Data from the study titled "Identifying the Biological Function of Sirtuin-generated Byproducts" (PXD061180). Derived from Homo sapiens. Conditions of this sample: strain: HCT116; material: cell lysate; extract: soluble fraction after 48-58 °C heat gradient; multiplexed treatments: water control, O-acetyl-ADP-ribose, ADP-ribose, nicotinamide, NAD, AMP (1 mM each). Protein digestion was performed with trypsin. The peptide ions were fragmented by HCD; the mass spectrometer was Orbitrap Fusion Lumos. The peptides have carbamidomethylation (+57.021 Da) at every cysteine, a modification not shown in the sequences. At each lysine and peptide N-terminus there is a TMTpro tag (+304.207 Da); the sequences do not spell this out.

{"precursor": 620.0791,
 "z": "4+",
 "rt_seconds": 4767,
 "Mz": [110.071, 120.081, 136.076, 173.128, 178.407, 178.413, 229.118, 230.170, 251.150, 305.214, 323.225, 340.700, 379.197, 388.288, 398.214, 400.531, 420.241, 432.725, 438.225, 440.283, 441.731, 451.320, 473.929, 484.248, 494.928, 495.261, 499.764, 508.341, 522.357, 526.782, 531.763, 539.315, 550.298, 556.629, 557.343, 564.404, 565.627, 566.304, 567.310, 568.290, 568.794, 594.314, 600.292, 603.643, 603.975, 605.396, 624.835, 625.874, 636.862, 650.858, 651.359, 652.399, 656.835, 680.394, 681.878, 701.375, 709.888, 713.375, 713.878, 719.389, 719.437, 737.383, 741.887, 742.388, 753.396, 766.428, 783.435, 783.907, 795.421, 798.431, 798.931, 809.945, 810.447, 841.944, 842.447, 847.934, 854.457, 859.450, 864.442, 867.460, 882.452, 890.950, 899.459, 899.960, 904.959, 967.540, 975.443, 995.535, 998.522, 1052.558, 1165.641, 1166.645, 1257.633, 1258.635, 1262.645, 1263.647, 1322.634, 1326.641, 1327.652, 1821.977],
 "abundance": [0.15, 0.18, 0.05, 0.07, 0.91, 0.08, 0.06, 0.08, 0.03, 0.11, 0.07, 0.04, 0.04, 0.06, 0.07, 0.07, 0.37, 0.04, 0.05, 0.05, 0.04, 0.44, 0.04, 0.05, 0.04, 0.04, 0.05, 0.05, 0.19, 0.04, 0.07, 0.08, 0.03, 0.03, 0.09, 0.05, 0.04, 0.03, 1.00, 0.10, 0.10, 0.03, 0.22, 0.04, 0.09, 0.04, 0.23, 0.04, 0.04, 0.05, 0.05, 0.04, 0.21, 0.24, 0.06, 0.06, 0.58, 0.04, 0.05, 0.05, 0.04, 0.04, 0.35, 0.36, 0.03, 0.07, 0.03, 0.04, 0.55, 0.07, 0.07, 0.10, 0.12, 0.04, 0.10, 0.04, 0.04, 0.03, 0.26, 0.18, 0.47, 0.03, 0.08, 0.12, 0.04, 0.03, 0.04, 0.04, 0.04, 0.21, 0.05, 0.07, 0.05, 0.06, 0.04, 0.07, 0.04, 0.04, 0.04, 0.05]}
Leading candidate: DFIDSLGLLHEQNM(ox)AK + a sodium ion in place of a proton (+21.982 Da) (site open) (good)
Protein match: Eukaryotic translation initiation factor 3 subunit M (EIF3M, Q7L2H7)
Location: 261-276
Species: Homo sapiens
Neutral mass: 2476.287 Da
Fragment annotation: imm. H 110.071, imm. F 120.081, internal ID 229.118, internal LH 251.150, tag ion 305.214, y(7)+++ 400.531, b(1) 420.241, y(8)+++ 438.225, y(1) 451.320, y(10)+++ 494.928, y(10)+++ isotope 495.261, y(6)-CH4SO++ 499.764, y(2) 522.357, y(6)++ 531.763, a(2) 539.315, b(2) 567.310, y(7)-CH4SO++ 568.290, y(7)-CH4SO++ isotope 568.794, y(7)++ 600.292, y(3)-CH4SO 605.396, y(8)-CH4SO++ 624.835, a(3) 652.399, y(8)++ 656.835, b(3) 680.394, y(10)-CH4SO++ 709.888, y(9)++ 713.375, y(9)++ isotope 713.878, y(4)-CH4SO 719.437, y(10)++ 741.887, y(10)++ isotope 742.388, y(11)-CH4SO++ 766.428, y(4) 783.435, b(11)++ 783.907, b(4) 795.421, y(11)++ 798.431, y(11)++ isotope 798.931, y(12)-CH4SO++ 809.945, y(12)-CH4SO++ isotope 810.447, y(12)++ 841.944, b(12)++ 847.934, a(5) 854.457, b(5)-H2O 864.442, y(13)-CH4SO++ 867.460, b(5) 882.452, y(13)-NH3++ 890.950, y(13)++ 899.459, y(13)++ isotope 899.960, b(13)++ 904.959, a(6) 967.540, b(6) 995.535, y(6)-CH4SO 998.522, b(7) 1052.558, b(8) 1165.641, b(8) isotope 1166.645